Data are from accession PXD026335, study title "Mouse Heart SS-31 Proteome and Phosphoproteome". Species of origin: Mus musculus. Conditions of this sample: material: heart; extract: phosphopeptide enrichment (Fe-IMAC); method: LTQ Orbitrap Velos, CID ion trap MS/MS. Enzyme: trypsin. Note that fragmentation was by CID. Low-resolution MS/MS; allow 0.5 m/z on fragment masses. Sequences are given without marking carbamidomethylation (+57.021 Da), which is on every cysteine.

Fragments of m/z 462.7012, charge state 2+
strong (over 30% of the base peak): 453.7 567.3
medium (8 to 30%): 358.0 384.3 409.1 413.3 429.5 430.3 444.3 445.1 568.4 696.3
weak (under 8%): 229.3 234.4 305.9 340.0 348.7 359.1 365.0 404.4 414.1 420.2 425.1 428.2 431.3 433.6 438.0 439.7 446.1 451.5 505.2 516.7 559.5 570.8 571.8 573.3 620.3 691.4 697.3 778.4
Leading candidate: [Formyl]-EAEFDASK (confidence 90%)
PTMs: formylation on the N-terminus; Formula: C39H57N9O17; Monoisotopic mass: 923.3872 Da; Mass error: +0.7 ppm; Intensity explained: 63%; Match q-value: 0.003; Protein: Myosin light chain 3 (Myl3, P09542); Protein's organism: Mus musculus; Precursor neutral mass: 923.388 Da; Stretches of unproven order: none
Explained peaks: 229.3 -> b2, 234.4 -> y2, 358.0 -> b3, 359.1 -> b3 M+1, 384.3 -> y7(2+), 420.2 -> y4, 453.7 -> parent-H2O(2+), 505.2 -> b4, 567.3 -> y5, 568.4 -> y5 M+1, 620.3 -> b5, 691.4 -> b6, 696.3 -> y6, 697.3 -> y6 M+1, 778.4 -> b7